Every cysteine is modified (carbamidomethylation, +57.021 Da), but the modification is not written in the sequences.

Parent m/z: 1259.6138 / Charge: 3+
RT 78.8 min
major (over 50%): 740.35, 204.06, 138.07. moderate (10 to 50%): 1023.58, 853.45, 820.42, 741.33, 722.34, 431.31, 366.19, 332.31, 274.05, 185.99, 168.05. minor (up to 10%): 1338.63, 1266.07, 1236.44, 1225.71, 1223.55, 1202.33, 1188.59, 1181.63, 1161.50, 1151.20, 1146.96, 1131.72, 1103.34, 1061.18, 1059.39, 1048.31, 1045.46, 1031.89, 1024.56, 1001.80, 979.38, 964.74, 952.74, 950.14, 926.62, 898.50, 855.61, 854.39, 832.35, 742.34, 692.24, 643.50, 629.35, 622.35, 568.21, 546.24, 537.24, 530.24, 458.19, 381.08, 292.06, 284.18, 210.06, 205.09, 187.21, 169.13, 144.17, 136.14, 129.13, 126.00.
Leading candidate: FYFYAQTSAGSGSQITEEAVTTVDEAGILPPDVGAGK, 90%
Mods: none; Theoretical neutral mass: 3775.8105 Da; Error: +2.4 ppm; Share of listed intensity explained: 50%; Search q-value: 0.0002; Protein: Neuronal cell adhesion molecule (NRCAM, Q92823); Position in protein: 1026-1062; Protein's organism: Homo sapiens; Observed mass: 3775.820 Da; Order not shown by the fragments: F1-F3, Y4-A5, Q6-V23, D24-A26, G27-I28, G36-K37
Marked peaks: 204.06 (y2 +GK) | 138.07 (y3^2 +A) | 332.31 (y4 +G) | 431.31 (y5 +V) | 546.24 (y6 +D) | 740.35 (y8 +PP) | 853.45 (y9 +L) | 1023.58 (y11 +GI) | 1338.63 (y14 +DEA) | 458.19 (b3 +FYF) | 692.24 (b5 +YA) | 129.13 (y1-18) | 722.34 (y8-18) | 1161.50 (b22-18^2) | 820.42 (b6 or y17^2) | 136.14 (imm(Y)) | 741.33 (y8 M+1) | 854.39 (y9 M+1) | 1024.56 (y11 M+1)

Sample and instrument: The sample analysed here came from Homo sapiens. Experimental condition: material: cerebrospinal fluid; clinical group: preeclampsia. Protease: trypsin. Which instrument? Orbitrap Fusion Lumos. Low-resolution MS/MS; allow 0.5 m/z on fragment masses.